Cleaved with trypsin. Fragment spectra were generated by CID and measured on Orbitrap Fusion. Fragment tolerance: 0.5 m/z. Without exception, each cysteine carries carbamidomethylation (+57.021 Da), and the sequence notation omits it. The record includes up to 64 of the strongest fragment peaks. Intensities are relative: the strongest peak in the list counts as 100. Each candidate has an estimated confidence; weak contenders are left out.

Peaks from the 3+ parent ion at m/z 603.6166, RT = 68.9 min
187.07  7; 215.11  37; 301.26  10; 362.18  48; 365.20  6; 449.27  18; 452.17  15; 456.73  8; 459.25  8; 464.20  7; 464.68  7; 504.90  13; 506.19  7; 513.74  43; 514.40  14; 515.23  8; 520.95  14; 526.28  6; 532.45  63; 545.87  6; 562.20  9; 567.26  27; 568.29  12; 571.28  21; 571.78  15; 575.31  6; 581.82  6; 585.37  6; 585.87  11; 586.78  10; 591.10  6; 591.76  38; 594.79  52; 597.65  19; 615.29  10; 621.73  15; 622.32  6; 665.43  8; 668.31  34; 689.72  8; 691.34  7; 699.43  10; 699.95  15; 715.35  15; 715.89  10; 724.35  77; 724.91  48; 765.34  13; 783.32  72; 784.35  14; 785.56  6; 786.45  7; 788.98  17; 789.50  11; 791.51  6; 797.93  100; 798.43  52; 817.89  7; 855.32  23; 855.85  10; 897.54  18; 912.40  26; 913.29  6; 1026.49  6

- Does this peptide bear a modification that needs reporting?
  No modifications to list.

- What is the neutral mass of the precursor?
  1807.828 Da [(m/z − 1.00728) × 3].

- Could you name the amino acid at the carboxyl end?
  Arginine, R.

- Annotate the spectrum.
  a2+	187.07
b2+	215.11
b3+	362.18
b8++	449.27
y3+	452.17
y7++	456.73
b4+	459.25
b9-H2O++	504.90
y8++	506.19
b9++	513.74
y13+++	532.45
y4+	567.26
y4+ iso1	568.29
b10++	571.28
precursor-H2O+++	597.65
b11++	621.73
y5+	668.31
y12-H2O++	715.35
y12++	724.35
y6-H2O+	765.34
y6+	783.32
y6+ iso1	784.35
y13-H2O++	788.98
y13++	797.93
b7+	798.43
b14++	817.89
y14++	855.32
b8+	897.54
y7+	912.40
y7+ iso1	913.29
b9+	1026.49

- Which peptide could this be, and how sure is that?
  #1 VDFPKPNVEDTDNYR: 99%

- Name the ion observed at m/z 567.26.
  m/z 567.26 is y4+: the last 4 residues (DNYR), charge 1+.

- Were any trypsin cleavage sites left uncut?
  Count: 0.